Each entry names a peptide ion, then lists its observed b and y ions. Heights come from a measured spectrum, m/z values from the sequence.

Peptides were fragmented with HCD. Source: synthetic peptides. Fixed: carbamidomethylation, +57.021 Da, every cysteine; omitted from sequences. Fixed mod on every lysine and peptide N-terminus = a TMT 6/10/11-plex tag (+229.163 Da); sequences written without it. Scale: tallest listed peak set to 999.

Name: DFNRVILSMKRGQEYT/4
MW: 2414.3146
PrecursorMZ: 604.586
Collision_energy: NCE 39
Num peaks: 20
120.066 250 y1
283.129 100 y2
345.197 999 b1
381.708 524 b4^2
431.243 100 b5^2
487.785 150 b6^2
492.266 375 b2
544.327 125 b7^2
554.997 225 b10^3
587.843 150 b8^2
606.308 175 b3
607.031 50 b11^3
626.038 200 b12^3
642.026 50 y14^3
653.363 100 b9^2
664.845 175 y9^2
691.049 325 y15^3
721.387 325 y10^2
777.929 325 y11^2
827.463 200 y12^2

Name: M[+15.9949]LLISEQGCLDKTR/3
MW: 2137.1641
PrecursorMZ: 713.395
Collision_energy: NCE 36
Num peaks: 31
175.119 266 y1
276.167 76 y2
317.216 999 y3^2
374.729 63 y4^2
377.206 152 b1
431.271 76 y5^2
490.290 164 b2
511.287 51 y6^2
539.797 114 y7^2
603.374 202 b3
603.827 468 y8^2
633.424 228 y3
668.348 177 y9^2
711.864 253 y10^2
716.458 139 b4
748.451 101 y4
768.406 291 y11^2
824.948 240 y12^2
861.536 63 y5
881.490 367 y13^2
932.532 89 b6
982.534 51 b13^2
1021.566 76 y6
1078.588 228 y7
1206.646 114 y8
1335.689 63 y9
1422.721 266 y10
1505.754 38 b11
1535.805 126 y11
1648.889 38 y12
1761.973 51 y13

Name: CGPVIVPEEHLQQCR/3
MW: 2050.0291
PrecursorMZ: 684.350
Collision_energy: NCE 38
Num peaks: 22
175.119 110 y1
335.150 50 y2
390.201 100 b1
421.208 100 y6^2
447.222 330 b2
463.208 70 y3
485.730 20 y7^2
544.275 30 b3
550.251 10 y8^2
591.267 220 y4
598.777 180 y9^2
643.344 999 b4
648.312 20 y10^2
704.351 250 y5
756.428 609 b5
841.410 180 y6
855.496 230 b6
970.452 100 y7
1099.495 40 y8
1196.548 380 y9
1210.634 60 b9
1295.616 20 y10

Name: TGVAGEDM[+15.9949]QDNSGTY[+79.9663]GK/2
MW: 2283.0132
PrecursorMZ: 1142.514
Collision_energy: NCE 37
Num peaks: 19
331.218 440 b1
376.276 380 y1
388.239 539 b2
433.297 629 y2
487.308 929 b3
558.345 659 b4
615.366 220 b5
676.327 300 y3
744.409 400 b6
777.375 160 y4
834.396 400 y5
859.436 999 b7
921.428 300 y6
1006.471 40 b8
1035.471 460 y7
1150.498 130 y8
1249.557 90 b10
1363.600 20 b11
1425.592 40 y10

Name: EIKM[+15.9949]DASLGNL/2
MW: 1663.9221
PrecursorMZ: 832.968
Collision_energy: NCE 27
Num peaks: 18
246.145 40 y2
303.166 30 y3
359.213 170 b1
416.250 50 y4
472.297 70 b2
503.282 40 y5
546.312 999 b5^2
574.320 70 y6
581.831 140 b6^2
625.347 310 b7^2
681.889 579 b8^2
710.400 390 b9^2
767.421 759 b10^2
829.555 50 b3
1091.617 50 b5
1162.654 30 b6
1193.640 30 y9
1249.686 20 b7

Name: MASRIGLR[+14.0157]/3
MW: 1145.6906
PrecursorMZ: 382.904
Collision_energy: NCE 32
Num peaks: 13
189.135 759 y1
302.219 120 y2
314.716 50 y5^2
338.194 330 b4^2
358.232 90 y6^2
359.240 999 y3
361.211 260 b1
393.751 270 y7^2
423.247 230 b6^2
432.248 490 b2
472.324 599 y4
479.789 170 b7^2
519.280 200 b3

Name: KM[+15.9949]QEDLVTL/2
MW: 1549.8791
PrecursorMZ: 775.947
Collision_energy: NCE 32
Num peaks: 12
132.102 10 y1
233.150 170 y2
332.218 10 y3
496.286 60 b4^2
553.799 929 b5^2
587.428 30 b1
610.341 839 b6^2
659.876 999 b7^2
710.400 300 b8^2
1106.592 20 b5
1219.676 20 b6
1318.744 20 b7

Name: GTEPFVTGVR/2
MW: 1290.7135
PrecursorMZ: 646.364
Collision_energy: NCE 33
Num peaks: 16
175.119 589 y1
287.192 140 b1
331.209 30 y3
388.239 180 b2
432.257 90 y4
517.282 849 b3
531.325 30 y5
614.335 80 b4
761.403 699 b5
775.446 999 y7
860.472 440 b6
904.489 150 y8
961.519 240 b7
1005.536 120 y9
1018.541 340 b8
1117.609 300 b9

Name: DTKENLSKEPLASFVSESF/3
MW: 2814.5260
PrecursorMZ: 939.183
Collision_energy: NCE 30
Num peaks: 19
166.086 562 y1
253.118 999 y2
345.197 250 b1
382.161 94 y3
466.776 187 b4^2
469.193 156 y4
523.798 156 b5^2
580.340 125 b6^2
623.856 94 b7^2
802.485 219 b8^2
867.006 593 b9^2
885.480 437 y14^2
915.532 94 b10^2
972.074 187 b11^2
1007.593 187 b12^2
1046.588 94 b5
1051.109 187 b13^2
1124.643 219 b14^2
1174.177 187 b15^2